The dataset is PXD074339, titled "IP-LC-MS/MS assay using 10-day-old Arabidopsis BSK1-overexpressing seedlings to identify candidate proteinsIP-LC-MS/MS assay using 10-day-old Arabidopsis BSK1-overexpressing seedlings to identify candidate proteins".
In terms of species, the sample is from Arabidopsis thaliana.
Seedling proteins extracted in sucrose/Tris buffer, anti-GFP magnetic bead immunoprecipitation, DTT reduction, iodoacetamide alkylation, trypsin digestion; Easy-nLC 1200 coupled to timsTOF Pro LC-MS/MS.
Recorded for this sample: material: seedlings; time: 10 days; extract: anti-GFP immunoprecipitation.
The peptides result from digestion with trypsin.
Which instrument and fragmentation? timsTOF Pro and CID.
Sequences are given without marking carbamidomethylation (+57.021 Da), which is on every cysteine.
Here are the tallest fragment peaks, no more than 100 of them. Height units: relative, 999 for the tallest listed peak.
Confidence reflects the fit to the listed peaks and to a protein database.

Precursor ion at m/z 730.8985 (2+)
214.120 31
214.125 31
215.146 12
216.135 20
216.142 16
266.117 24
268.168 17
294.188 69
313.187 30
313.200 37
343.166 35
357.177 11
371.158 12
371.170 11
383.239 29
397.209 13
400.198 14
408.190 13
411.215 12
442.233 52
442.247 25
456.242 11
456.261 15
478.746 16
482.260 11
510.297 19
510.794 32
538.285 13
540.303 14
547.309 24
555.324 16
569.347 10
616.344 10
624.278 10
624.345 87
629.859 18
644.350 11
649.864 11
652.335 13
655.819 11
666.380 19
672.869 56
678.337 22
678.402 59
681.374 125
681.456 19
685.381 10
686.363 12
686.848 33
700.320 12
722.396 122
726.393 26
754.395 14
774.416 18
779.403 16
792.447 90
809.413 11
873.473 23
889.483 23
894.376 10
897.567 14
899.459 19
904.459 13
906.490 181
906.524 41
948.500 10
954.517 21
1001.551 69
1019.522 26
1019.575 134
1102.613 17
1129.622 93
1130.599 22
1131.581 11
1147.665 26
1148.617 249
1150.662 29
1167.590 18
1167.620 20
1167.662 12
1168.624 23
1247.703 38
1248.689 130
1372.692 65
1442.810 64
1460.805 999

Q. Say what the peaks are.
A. y2 (294.19), y5 (678.40), y6 (792.45), y7 (906.49), y8 (1019.58), y8²⁺ (510.30), y9 (1148.62), y10 (1247.70), y10²⁺ (624.35), y11²⁺ (681.37), b2 (214.12), b3 (313.19), b4 (442.23), b5 (555.32), b10 (1167.62), y4-H2O (547.31), y8-H2O (1001.55), y9-H2O (1130.60), y9-NH3 (1131.58), y11-NH3²⁺ (672.87), b5-NH3 (538.29), b6-NH3 (652.34), precursor-NH3²⁺ (722.40), precursor (1460.81), NVE internal (343.17), b10 13C (1168.62)

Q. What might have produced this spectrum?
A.
#1 VNVELNNIRDFK - 99%